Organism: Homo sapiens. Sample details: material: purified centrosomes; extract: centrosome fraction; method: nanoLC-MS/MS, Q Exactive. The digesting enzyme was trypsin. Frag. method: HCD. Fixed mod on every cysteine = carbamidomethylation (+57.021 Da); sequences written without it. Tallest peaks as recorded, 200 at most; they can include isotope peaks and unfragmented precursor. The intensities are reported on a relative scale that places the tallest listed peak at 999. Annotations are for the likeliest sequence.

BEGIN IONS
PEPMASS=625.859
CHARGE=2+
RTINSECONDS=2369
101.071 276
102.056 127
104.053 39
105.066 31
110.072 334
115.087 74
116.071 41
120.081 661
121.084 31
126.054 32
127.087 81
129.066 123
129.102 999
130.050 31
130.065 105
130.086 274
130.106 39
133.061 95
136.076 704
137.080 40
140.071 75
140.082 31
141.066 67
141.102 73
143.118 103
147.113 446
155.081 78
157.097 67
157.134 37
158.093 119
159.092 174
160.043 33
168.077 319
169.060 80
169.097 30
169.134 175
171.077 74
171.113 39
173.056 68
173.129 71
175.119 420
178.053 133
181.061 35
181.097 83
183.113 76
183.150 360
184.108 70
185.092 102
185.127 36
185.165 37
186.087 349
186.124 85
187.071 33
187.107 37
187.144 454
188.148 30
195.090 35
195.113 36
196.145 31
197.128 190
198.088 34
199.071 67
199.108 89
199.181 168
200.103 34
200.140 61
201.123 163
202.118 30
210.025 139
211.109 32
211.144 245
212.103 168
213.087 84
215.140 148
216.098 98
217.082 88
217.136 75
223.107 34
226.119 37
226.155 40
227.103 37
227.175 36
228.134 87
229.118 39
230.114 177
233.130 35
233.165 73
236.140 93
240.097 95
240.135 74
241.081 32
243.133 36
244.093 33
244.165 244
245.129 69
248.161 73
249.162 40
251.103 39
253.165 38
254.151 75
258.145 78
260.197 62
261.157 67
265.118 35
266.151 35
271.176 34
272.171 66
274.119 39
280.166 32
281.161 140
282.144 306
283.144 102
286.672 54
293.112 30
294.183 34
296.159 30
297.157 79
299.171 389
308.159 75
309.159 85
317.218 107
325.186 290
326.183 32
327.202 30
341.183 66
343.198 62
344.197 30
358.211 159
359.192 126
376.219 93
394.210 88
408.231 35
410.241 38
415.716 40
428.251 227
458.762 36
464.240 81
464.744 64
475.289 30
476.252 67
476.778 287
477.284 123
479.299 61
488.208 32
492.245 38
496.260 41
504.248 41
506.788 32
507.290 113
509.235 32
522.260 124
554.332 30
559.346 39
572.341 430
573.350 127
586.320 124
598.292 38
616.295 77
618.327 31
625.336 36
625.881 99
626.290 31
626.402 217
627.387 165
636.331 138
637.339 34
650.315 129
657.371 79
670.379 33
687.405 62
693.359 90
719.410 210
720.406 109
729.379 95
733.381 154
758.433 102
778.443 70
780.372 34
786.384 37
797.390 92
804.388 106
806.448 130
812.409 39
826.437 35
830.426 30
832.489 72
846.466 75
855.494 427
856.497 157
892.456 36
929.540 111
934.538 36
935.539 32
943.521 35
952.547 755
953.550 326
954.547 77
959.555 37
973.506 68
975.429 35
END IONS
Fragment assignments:
| m/z | ion |
|---|---|
| 147.113 | y_1 |
| 260.197 | y_2 |
| 317.218 | y_3 |
| 559.346 | y_5 |
| 687.405 | y_6 |
| 758.433 | y_7 |
| 855.494 | y_8 |
| 428.251 | y_8²⁺ |
| 952.547 | y_9 |
| 476.778 | y_9²⁺ |
| 186.087 | b_2 |
| 299.171 | b_3 |
| 129.102 | y_1-H2O |
| 130.086 | y_1-NH3 |
| 670.379 | y_6-NH3 |
| 934.538 | y_9-H2O |
| 168.077 | b_2-H2O |
| 169.060 | b_2-NH3 |
| 281.161 | b_3-H2O |
| 282.144 | b_3-NH3 |
| 476.252 | b_5-NH3 |
| 973.506 | b_10-H2O |
| 101.071 | a_1 |
| 158.093 | a_2 |
| 271.176 | a_3 |
| 266.151 | int PPA |
| 297.157 | int PAQ |
| 394.210 | int PPAQ |
| 410.241 | int PAQL |
| 507.290 | int PPAQL |
| 636.331 | int PPAQLE |
| 102.056 | imm. E |
| 477.284 | y_9²⁺ isotope |
| 637.339 | int PPAQLE isotope |
| 856.497 | y_8 isotope |
| 935.539 | y_9-H2O isotope |
| 953.550 | y_9 isotope |
| 954.547 | y_9 2nd isotope |
Sequence: QGLPPAQLEGLK, very high, 99%
Modifications: none
Monoisotopic mass: 1249.7030 Da
Matched intensity: 33%
Cleavages seen: 9 of 11
From protein: Centrobin (CNTROB, Q8N137)
Residues: 699-710
Organism: Homo sapiens
Measured neutral mass: 1249.703 Da
Order not fixed by the main ion series: Q1-G2, L8-E9